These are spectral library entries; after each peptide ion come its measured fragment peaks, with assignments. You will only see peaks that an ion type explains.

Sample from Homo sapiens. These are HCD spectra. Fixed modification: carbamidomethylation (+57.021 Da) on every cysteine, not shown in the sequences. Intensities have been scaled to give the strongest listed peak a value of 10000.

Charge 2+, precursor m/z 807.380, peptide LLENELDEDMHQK
| 110.072 | 1788 | immonium H;
| 199.181 | 10000 | a2;
| 226.082 | 2139 | internal EN-18;
| 227.176 | 3643 | b2;
| 243.135 | 853 | internal LE;
| 244.093 | 2382 | internal EN;
| 257.161 | 1598 | y2-18;
| 258.145 | 2391 | y2-17;
| 266.125 | 1544 | internal HQ;
| 269.108 | 733 | internal MH;
| 275.172 | 867 | y2;
| 355.124 | 1545 | internal ENE-18;
| 357.179 | 676 | internal LEN;
| 373.135 | 862 | internal ENE;
| 397.166 | 618 | internal MHQ;
| 412.233 | 2236 | y3;
| 508.231 | 610 | y8^2;
| 543.271 | 3022 | y4;
| 599.304 | 1423 | b5;
| 658.295 | 2058 | y5;
| 769.329 | 1373 | y6-18;
| 787.345 | 3479 | y6;
| 884.353 | 659 | y7-18;
| 902.370 | 6533 | y7;
| 1015.454 | 4343 | y8;
| 1144.502 | 617 | y9;
| 1241.515 | 650 | y10-17;
| 1258.549 | 1876 | y10
Match confidence: secure

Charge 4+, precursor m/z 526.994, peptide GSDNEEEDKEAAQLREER
| 102.055 | 10000 | immonium E;
| 117.066 | 4346 | a2;
| 127.050 | 2381 | b2-18;
| 145.061 | 4065 | b2;
| 175.119 | 9446 | y1;
| 304.161 | 7395 | y2;
| 486.765 | 6422 | y8^2;
| 551.286 | 9091 | y9^2;
| 615.335 | 7021 | y10^2;
| 672.848 | 5248 | y11^2;
| 737.369 | 6489 | y12^2;
| 801.885 | 4674 | y13^2;
| 866.415 | 3212 | y14^2
Match confidence: secure

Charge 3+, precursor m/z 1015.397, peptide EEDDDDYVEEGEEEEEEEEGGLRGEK
| 136.076 | 2903 | immonium Y;
| 231.061 | 3730 | internal DD;
| 231.098 | 6913 | a2;
| 241.082 | 10000 | b2-18;
| 259.092 | 5652 | b2;
| 346.088 | 7412 | internal DDD;
| 356.108 | 5858 | b3-18;
| 461.115 | 5183 | internal DDDD;
| 471.136 | 5220 | b4-18;
| 586.164 | 3199 | b5-18;
| 701.190 | 6667 | b6-18;
| 716.406 | 7506 | y7;
| 845.449 | 4631 | y8;
| 903.388 | 9202 | y16^2;
| 967.909 | 6816 | y17^2;
| 974.490 | 4881 | y9;
| 1023.425 | 4072 | y18-18^2;
| 1032.431 | 9202 | y18^2;
| 1081.964 | 6626 | y19^2;
| 1103.534 | 6294 | y10;
| 1163.495 | 3147 | y20^2;
| 1232.574 | 4534 | y11;
| 1361.616 | 5608 | y12;
| 1490.655 | 2890 | y13;
| 1491.668 | 4045 | y13 13C;
| 1619.705 | 3674 | y14;
| 1805.772 | 3628 | y16
Match confidence: secure

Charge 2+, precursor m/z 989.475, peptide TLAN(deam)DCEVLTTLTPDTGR
| 175.119 | 1859 | y1;
| 187.144 | 7148 | a2;
| 215.139 | 5630 | b2;
| 290.080 | 1793 | internal CE;
| 302.098 | 2720 | internal AN(deam)D;
| 333.188 | 7656 | y3;
| 389.148 | 2296 | internal CEV;
| 391.091 | 1288 | internal N(deam)DC;
| 520.133 | 1539 | internal N(deam)DCE;
| 545.267 | 9688 | y5;
| 646.315 | 5981 | y6;
| 759.400 | 3350 | y7;
| 860.447 | 5630 | y8;
| 961.494 | 9219 | y9;
| 1074.578 | 10000 | y10;
| 1173.647 | 3777 | y11;
| 1302.692 | 1688 | y12;
| 1462.726 | 2050 | y13;
| 1463.726 | 2334 | y13 13C;
| 1692.773 | 2194 | y15;
| 1763.807 | 1919 | y16
Match confidence: secure